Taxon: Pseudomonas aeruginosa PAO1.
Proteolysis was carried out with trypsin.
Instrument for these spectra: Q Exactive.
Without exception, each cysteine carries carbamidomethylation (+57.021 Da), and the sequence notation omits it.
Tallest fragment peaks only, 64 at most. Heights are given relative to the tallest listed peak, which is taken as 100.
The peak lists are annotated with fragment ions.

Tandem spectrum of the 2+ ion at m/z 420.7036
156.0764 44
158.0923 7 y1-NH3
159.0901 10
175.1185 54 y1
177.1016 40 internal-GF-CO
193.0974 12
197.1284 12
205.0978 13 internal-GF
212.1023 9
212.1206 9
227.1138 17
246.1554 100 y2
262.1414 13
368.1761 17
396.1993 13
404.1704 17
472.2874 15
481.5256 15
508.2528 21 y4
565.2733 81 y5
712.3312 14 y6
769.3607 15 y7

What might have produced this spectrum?
AGFGFDAR [almost certain]

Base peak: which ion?
For m/z 246.1554, the assignment is y2: the last 2 residues (AR), charge 1+.

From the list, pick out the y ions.
y1, y2, y4, y5, y6 and y7.